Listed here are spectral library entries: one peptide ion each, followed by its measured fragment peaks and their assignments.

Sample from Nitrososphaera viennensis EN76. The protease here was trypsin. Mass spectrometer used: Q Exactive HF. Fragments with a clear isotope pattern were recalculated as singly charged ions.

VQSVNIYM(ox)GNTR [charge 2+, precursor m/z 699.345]
1106.558,1.00 <y10-CH4SO>
1170.556,0.86 <y10>
757.329,0.79 <y6>
228.134,0.78 <b2>
920.459,0.68 <y8-CH4SO>
984.457,0.67 <y8>
693.332,0.42 <y6-CH4SO>
297.155,0.41 <b3-H2O>
117.102,0.39
315.166,0.37 <b3>
211.108,0.33 <b2-NH3>
1379.587,0.22
158.964,0.22
870.412,0.20 <y7>
1083.527,0.19 <y9>
1399.648,0.18
594.266,0.18 <y5>
447.230,0.16 <y4>
1019.525,0.15 <y9-CH4SO>
806.413,0.14 <y7-CH4SO>
396.224,0.12 <b4-H2O>
200.139,0.12 <a2>
640.811,0.11 <y11-H2O²⁺>
511.249,0.09 <b5-NH3>
210.665,0.09
301.150,0.09 <int SVN>
1269.508,0.08
530.268,0.07 <y5-CH4SO>
259.140,0.07 <y2-NH3>
280.128,0.06
414.236,0.06 <b4>
159.113,0.06
129.102,0.06
216.098,0.06 <int QS>
412.184,0.06
175.119,0.05 <y1>
298.140,0.05 <b3-NH3>
147.113,0.05
101.071,0.05 <immonium Q>
567.215,0.05
Conf.: 0.99